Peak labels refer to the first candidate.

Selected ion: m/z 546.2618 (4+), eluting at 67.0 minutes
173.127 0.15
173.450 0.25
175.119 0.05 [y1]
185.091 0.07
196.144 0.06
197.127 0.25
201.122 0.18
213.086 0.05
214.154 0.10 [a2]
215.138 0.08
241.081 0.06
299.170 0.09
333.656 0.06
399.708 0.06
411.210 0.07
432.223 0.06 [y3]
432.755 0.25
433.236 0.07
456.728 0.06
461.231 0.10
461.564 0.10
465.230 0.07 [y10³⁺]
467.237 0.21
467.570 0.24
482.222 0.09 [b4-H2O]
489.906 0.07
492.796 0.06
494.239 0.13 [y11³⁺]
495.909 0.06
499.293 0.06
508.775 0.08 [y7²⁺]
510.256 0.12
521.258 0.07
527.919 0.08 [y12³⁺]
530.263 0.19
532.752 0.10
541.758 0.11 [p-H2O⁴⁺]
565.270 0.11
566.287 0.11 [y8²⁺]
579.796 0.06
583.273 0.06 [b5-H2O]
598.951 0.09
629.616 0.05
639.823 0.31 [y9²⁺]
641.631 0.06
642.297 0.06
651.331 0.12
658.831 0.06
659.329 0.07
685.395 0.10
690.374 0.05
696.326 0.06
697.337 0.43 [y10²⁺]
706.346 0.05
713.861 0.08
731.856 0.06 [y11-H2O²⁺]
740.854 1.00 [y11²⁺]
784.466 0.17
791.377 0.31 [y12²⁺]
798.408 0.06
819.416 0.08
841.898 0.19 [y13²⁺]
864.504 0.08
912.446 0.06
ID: QIEETTSDFDREK[Carboxymethyl]LQER
P(correct): 0.70

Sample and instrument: Experimental condition: material: cell lysate; treatment: vehicle (DMSO); time: 4 h. Protease: trypsin. These spectra were measured on Orbitrap Fusion.